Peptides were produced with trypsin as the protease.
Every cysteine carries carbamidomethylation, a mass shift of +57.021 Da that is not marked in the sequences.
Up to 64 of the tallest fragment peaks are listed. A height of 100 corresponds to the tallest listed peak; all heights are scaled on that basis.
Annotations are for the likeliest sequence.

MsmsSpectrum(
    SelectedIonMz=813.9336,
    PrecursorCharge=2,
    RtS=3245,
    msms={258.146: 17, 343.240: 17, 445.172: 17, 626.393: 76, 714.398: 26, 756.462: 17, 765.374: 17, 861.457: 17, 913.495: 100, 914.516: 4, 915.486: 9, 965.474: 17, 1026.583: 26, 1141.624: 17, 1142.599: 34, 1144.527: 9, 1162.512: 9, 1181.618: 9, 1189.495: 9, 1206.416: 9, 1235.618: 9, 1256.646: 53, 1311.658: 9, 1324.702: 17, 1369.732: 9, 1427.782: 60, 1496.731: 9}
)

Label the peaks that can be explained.
y5 = 626.393, y8 = 913.495, y9 = 1026.583, y10 = 1141.624, y11 = 1256.646, y12 = 1369.732, b3 = 258.146, b13 = 1324.702

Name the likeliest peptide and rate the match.
1. TVGIDDLTGEPLIQR (0.99)

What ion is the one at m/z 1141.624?
mz=1141.624; ion=y10; description=the last 10 residues (DLTGEPLIQR), charge 1+

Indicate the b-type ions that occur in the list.
b3 and b13.

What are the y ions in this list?
y5, y8, y9, y10, y11 and y12.